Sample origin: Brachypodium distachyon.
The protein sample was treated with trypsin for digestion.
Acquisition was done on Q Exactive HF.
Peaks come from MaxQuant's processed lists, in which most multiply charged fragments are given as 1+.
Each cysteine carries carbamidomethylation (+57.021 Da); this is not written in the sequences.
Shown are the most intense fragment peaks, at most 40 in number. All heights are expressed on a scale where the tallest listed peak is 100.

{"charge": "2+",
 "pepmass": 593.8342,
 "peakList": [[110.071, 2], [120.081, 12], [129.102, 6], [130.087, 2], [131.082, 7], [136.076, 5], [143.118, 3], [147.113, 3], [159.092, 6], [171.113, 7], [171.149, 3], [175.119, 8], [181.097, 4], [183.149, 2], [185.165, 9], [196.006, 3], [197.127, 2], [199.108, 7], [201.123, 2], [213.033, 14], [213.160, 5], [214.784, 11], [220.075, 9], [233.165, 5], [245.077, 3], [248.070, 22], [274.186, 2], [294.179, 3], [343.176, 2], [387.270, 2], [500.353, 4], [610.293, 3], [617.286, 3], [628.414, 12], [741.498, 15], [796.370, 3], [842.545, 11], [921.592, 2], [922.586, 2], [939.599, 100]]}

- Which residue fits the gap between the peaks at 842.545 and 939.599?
  The difference is 97.054, which corresponds to proline (P), residue mass 97.053.

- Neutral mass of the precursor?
  First m/z − 1.00728, then × 2: 1185.654 Da.

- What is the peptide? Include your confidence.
  SCPTLQLIVR
Est. probability: 0.99

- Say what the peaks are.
  171.113	PT-CO internal
175.119	y1
181.097	PT-H2O internal
185.165	IV-CO internal
199.108	PT internal
213.160	IV internal
220.075	a2
248.070	b2
274.186	y2
387.270	y3
500.353	y4
628.414	y5
741.498	y6
842.545	y7
921.592	y8-H2O
939.599	y8

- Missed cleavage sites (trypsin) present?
  None present.